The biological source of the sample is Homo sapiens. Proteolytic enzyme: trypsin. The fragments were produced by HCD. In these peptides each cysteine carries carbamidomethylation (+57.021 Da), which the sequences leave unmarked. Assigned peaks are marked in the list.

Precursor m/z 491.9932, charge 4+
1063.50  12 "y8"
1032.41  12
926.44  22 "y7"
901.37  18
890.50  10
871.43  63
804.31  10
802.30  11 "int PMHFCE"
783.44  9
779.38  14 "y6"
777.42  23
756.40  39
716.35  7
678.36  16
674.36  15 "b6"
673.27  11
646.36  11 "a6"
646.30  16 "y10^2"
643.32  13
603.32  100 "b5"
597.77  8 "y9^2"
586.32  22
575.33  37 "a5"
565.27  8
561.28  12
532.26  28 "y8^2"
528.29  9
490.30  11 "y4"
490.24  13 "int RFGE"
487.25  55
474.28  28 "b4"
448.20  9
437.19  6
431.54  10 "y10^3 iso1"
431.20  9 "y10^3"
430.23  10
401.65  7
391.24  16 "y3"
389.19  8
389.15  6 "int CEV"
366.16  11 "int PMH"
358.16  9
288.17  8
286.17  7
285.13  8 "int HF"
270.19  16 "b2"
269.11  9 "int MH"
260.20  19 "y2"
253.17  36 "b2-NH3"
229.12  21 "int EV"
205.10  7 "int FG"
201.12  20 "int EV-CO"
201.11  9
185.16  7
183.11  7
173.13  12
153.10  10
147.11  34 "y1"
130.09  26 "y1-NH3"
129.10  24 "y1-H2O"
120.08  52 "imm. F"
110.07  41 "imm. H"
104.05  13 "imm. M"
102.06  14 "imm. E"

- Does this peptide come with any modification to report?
  Nope.

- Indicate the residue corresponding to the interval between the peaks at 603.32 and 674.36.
  The residue matching the gap of 71.04 is alanine (A), residue mass 71.04.

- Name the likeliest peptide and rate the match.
  1. LRFGEAPMHFCEVMLK [firm]